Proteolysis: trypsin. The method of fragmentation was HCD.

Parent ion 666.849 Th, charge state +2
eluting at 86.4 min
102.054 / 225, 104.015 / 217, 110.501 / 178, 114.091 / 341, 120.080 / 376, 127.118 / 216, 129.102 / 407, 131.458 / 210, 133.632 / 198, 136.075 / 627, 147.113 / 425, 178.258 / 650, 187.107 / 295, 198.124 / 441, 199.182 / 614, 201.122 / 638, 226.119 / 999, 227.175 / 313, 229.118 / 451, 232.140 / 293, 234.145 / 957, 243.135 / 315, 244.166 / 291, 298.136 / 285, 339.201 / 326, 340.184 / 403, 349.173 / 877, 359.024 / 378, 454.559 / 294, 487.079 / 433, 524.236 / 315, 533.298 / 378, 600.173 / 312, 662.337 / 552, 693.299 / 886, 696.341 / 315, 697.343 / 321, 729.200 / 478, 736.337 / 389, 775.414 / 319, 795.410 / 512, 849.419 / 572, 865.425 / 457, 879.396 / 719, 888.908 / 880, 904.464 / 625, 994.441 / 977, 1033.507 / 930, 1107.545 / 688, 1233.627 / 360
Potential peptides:
- VSIEEIEAIDSK (99%)
Mods: none; Intensity explained: 27%; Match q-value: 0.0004; Termini: one end was not made by the enzyme; Order not shown by the fragments: A8-I9
Explained peaks: y2 = 234.145, y9 = 1033.507, y3 = 349.173, y8 = 904.464, y6 = 662.337, y1 = 147.113, y1-H2O = 129.102, y5 = 533.298, y11 = 1233.627, y7 = 775.414, b2 = 187.107, Imm-E = 102.054